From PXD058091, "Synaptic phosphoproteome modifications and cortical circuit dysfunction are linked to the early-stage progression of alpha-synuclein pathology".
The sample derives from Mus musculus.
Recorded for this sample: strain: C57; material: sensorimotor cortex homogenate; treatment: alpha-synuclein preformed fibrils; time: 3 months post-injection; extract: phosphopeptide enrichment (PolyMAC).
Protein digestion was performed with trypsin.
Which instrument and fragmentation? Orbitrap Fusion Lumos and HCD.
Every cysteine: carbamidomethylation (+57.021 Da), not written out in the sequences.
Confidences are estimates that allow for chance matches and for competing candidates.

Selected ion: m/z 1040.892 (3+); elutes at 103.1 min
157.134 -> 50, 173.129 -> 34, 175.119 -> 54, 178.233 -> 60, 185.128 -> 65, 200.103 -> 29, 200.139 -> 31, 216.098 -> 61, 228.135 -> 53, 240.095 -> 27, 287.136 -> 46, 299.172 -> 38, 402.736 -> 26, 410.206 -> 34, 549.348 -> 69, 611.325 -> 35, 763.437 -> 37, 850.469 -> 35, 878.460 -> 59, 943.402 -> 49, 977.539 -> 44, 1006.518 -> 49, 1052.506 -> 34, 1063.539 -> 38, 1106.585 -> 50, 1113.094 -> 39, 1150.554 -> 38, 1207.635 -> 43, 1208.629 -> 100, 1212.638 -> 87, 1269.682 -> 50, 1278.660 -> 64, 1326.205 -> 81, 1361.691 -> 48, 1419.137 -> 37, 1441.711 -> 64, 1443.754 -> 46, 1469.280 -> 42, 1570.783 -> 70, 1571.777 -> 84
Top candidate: LASQANIAQVLAELKEYATEVDVDFVRK, 0.90
Chemical formula: C139H226N36O45 | Cleavages seen: 11 of 27
Identified fragments: 157.134: a(2)+; 185.128: b(2)+; 287.136: int(ASQ); 299.172: int(ANI); 549.348: y(4)+; 763.437: y(6)+; 878.460: y(7)+; 977.539: y(8)+; 1006.518: y(17)++; 1063.539: b(20)-H2O++; 1106.585: y(9)+; 1113.094: b(21)-H2O++; 1207.635: y(10)+; 1278.660: y(11)+; 1441.711: y(12)+; 1570.783: y(13)+; 1571.777: y(13)+ isotope